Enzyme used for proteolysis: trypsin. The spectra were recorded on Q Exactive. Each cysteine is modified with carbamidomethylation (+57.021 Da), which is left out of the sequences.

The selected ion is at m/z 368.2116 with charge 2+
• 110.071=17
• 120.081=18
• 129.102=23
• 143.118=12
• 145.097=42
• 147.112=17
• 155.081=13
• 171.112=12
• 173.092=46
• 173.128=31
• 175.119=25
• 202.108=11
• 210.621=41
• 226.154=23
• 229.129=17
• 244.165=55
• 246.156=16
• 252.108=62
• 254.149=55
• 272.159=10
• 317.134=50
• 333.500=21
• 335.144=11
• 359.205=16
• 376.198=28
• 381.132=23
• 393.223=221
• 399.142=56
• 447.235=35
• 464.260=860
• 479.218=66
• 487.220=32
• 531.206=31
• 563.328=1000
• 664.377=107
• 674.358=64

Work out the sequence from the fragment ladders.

A precursor at m/z 368.2116 with charge 2+ means a neutral mass of 734.409 Da.

The y ladder begins at 19.018 (water plus a proton) and is read from the C-terminus:
y1 175.119: +156.101 = R
y2 246.156: +71.037 = A
y3 393.223: +147.067 = F
y4 464.260: +71.037 = A
y5 563.328: +99.068 = V
y6 664.377: +101.049 = T
Mass difference, last y ion to MH+: 71.04 = A

The b series goes from the N-terminus, and its starting value is a proton (1.007):
b2 173.092: +172.085 = a mass that would fit A + T
b3 272.159: +99.067 = V

The spectrum is assigned to ATVAFAR, calculated mass 734.408 Da.

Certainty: secure
Ions assigned: 120.081: imm. F; 143.118: internal-VA-CO; 145.097: a2; 155.081: b2-H2O; 171.112: internal-VA; 173.092: b2; 175.119: y1; 229.129: y2-NH3; 244.165: a3; 246.156: y2; 254.149: b3-H2O; 272.159: b3; 359.205: parent-H2O++; 376.198: y3-NH3; 393.223: y3; 447.235: y4-NH3; 464.260: y4; 563.328: y5; 664.377: y6